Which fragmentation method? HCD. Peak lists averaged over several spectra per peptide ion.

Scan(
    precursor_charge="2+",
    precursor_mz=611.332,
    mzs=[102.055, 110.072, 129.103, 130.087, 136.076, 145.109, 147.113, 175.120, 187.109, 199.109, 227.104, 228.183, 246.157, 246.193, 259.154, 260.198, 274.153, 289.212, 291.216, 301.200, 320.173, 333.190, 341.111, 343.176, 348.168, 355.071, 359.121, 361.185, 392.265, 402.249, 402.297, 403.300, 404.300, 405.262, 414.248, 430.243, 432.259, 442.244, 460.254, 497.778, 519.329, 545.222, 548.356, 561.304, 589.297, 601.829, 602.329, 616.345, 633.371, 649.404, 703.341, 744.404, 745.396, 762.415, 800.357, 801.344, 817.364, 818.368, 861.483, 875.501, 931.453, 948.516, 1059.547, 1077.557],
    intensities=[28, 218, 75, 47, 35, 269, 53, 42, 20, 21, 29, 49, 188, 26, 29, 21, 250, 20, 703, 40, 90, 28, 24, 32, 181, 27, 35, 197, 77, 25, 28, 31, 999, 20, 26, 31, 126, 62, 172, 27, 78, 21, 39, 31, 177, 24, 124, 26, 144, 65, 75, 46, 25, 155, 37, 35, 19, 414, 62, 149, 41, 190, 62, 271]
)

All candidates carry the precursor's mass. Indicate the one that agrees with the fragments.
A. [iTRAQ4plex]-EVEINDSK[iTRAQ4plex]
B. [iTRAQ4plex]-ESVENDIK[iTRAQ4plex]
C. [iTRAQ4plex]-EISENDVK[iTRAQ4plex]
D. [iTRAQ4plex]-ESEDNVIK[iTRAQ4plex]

Best fit: B
Ion matches (b and y): 4 for A, 14 for B, 4 for C and 8 for D.

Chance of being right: 99%
Fragment annotation: 102.055 = immonium E; 145.109 = cleaved tag; 187.109 = SV internal; 246.157 = a1; 274.153 = b1; 291.216 = y1; 333.190 = a2; 341.111 = END-H2O internal; 343.176 = b2-H2O; 359.121 = END internal; 361.185 = b2; 404.300 = y2; 432.259 = a3; 442.244 = b3-H2O; 460.254 = b3; 519.329 = y3; 561.304 = a4; 589.297 = b4; 602.329 = prec-H2O^2; 616.345 = y4-NH3; 633.371 = y4; 703.341 = b5; 744.404 = y5-H2O; 745.396 = y5-H2O M+1; 762.415 = y5; 800.357 = b6-H2O; 801.344 = b6-NH3; 818.368 = b6; 861.483 = y6; 931.453 = b7; 948.516 = y7